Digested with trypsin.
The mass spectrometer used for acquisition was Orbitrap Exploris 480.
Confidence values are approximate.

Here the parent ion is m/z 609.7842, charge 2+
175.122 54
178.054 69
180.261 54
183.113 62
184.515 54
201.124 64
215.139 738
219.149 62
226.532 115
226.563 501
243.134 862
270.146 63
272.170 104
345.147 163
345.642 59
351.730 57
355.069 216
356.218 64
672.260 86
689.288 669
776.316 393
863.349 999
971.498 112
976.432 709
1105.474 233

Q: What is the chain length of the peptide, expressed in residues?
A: 10 amino acid residues.

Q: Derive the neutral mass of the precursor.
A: M = (m/z − 1.00728) × 2 = 1217.554 Da.

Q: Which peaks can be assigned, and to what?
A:
- 272.17: y2 +PR
- 689.29: y5 +PC[Carbamidomethyl]C[Carbamidomethyl]
- 345.15: y5^2+
- 776.32: y6 +S
- 863.35: y7 +S
- 976.43: y8 +I
- 1105.47: y9 +E
- 243.13: b2 +IE
- 356.22: b3 +I
- 672.26: y5-NH3
- 215.14: a2
- 183.11: IS-H2O internal
- 201.12: IS internal

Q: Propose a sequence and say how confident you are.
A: {"IEISSPC[Carbamidomethyl]C[Carbamidomethyl]PR": 0.99}

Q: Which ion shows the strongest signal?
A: Peak m/z 863.349 -> y7: the last 7 residues (SSPCCPR), charge 1+.

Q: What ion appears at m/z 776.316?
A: Ion: y6. m/z: 776.316. Corresponds to the last 6 residues (SPCCPR), charge 1+.

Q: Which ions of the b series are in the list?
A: b2 and b3.

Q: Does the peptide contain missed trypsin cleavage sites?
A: Missed cleavages: none.